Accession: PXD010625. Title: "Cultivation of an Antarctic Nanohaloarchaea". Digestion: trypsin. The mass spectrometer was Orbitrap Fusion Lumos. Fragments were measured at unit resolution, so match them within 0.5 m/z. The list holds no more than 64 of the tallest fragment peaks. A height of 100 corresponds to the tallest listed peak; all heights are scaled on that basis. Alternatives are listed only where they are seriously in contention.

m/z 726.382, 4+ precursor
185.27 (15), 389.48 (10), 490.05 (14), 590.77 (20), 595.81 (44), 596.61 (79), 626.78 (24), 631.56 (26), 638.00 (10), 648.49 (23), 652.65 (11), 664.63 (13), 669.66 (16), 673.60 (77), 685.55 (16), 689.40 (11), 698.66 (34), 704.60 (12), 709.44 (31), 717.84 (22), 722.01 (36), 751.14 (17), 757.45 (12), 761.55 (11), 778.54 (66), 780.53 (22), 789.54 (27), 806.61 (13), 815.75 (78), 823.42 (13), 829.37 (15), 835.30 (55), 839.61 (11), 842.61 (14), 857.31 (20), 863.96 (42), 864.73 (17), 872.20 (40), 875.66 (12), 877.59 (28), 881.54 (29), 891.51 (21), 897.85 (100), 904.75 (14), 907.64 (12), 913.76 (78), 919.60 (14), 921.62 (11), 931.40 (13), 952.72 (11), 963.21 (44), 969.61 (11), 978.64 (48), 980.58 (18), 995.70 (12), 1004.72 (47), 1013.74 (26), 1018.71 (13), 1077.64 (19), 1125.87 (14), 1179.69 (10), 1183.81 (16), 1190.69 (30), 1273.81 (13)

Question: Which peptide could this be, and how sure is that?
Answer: LVTSHDTLYERNEAPVVTVFNKVDR (0.99)

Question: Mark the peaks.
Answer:
389.48,y3
631.56,y5
778.54,y6
877.59,y7
978.64,y8
490.05,y8++
1077.64,y9
1273.81,y11
1018.71,y17++
1125.87,y19++
751.14,y19+++
897.85,y23+++
815.75,b14++
913.76,b16++
963.21,b17++
1013.74,b18++
709.44,b19+++
761.55,y6-NH3
806.61,b14-H2O++
1004.72,b18-H2O++
185.27,a2
863.96,b15++ or y22+++
722.01,precursor-H2O++++

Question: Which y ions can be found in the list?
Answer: y3, y5, y6, y7, y8, y9, y11, y17, y19 and y23.

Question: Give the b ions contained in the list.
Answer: b14, b16, b17, b18 and b19.